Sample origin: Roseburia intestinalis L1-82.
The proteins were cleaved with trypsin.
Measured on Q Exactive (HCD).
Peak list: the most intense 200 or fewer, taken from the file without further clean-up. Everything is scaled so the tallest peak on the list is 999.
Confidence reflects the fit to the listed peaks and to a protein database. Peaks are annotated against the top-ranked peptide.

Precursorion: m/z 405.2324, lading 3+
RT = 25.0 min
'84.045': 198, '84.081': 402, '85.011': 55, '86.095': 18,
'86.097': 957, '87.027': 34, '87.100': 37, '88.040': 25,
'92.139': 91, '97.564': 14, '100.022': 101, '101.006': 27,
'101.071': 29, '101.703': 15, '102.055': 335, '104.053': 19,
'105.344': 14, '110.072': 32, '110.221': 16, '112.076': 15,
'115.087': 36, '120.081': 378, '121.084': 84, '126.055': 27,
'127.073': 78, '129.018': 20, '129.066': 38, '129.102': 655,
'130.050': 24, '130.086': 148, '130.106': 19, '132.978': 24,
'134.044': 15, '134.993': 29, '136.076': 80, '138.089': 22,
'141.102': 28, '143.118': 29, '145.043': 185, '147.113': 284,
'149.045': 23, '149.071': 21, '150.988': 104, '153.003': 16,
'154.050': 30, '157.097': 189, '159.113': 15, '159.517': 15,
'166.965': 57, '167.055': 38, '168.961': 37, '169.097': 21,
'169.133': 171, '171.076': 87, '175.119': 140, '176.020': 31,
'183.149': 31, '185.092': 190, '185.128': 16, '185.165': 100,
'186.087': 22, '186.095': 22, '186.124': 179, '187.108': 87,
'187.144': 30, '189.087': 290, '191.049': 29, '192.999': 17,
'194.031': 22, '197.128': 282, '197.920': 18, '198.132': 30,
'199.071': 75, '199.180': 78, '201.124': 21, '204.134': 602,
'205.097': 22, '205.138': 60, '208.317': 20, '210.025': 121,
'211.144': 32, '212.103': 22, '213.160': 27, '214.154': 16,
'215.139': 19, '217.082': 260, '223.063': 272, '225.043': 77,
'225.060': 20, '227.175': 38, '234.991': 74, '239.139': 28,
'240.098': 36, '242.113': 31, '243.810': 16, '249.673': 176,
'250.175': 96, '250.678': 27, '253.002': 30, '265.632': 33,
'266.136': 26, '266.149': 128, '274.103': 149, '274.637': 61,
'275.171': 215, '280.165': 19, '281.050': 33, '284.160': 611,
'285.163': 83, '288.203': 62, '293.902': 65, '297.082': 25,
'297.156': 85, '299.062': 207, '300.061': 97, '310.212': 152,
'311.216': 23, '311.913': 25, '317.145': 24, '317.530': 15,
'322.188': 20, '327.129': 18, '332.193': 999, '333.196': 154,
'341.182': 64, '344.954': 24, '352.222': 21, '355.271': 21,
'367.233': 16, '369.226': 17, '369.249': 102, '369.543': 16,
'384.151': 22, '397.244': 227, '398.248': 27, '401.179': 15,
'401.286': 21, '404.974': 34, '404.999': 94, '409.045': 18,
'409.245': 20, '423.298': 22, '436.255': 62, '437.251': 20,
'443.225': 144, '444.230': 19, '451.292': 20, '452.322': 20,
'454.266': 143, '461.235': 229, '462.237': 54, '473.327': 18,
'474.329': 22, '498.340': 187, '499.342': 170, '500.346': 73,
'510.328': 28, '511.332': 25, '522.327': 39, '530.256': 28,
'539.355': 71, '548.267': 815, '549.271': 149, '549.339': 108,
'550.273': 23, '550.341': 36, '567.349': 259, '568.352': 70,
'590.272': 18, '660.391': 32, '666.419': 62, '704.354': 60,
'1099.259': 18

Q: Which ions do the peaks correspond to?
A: y1 +K = 147.113 | y2 +G = 204.134 | y3 +A = 275.171 | y3^2 = 138.089 | y4 +G = 332.193 | y5 +E = 461.235 | y6 +S = 548.267 | y6^2 = 274.637 | y8 +GV = 704.354 | b2 +SP = 185.092 | b3 +V = 284.160 | b4 +I = 397.244 | b5 +L = 510.328 | b6 +G = 567.349 | b7 +V = 666.419 | y1-H2O = 129.102 | y1-NH3 = 130.086 | y2-H2O = 186.124 | y2-NH3 = 187.108 | y5-H2O = 443.225 | y6-H2O = 530.256 | y6-H2O^2 = 265.632 | b3-H2O = 266.149 | b6-H2O = 549.339 | a2 = 157.097 | a4 = 369.249 | a6 = 539.355 | internal GA-CO = 101.071 | internal GA = 129.066 | internal PV-CO = 169.133 | internal VI-CO = 185.165 | internal GAG = 186.087 | internal SE-CO = 189.087 | internal PV = 197.128 | internal SE-H2O = 199.071 | internal IL-CO = 199.180 | internal VI = 213.160 | internal SE = 217.082 | internal IL = 227.175 | internal SEG = 274.103 | internal PVI = 310.212 | internal PVIL = 423.298 | imm(E-H2O) = 84.045 | imm(K-NH3) = 84.081 | imm(L/I) = 86.097 | imm(E) = 102.055 | imm(L/I) M+1 = 87.100 | y1-H2O M+1 = 130.106 | internal PV M+1 = 198.132 | y2 M+1 = 205.138 | b3 M+1 = 285.163 | internal PVI M+1 = 311.216 | y4 M+1 = 333.196 | b4 M+1 = 398.248 | y5-H2O M+1 = 444.230 | y5 M+1 = 462.237 | y6 M+1 = 549.271 | y6 M+2 = 550.273 | b6-H2O M+1 = 550.341 | b6 M+1 = 568.352

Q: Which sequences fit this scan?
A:
* SPVILGVSEGAGK - 99%

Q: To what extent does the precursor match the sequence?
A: Taking 405.2311 as the calculated m/z, the error equals +3.3 ppm.

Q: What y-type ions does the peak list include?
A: y1, y2, y3, y4, y5, y6 and y8.